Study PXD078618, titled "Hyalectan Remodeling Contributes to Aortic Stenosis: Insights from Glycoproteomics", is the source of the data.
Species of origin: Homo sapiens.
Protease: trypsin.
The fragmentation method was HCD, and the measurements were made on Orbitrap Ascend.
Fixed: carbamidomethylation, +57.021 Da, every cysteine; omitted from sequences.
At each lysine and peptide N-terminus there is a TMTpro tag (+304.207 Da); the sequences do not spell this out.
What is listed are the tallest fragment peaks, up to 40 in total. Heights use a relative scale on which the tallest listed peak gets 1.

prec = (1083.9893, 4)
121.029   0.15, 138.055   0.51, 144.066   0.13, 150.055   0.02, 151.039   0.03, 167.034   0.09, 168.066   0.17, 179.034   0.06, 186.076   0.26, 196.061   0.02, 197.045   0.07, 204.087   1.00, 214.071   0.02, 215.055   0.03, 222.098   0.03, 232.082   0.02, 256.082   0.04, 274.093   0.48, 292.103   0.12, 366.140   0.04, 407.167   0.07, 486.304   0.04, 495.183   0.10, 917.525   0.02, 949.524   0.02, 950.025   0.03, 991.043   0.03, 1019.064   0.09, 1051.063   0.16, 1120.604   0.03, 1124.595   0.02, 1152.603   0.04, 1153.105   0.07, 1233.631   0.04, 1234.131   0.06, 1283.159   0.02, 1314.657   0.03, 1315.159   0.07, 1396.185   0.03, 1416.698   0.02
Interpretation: not identified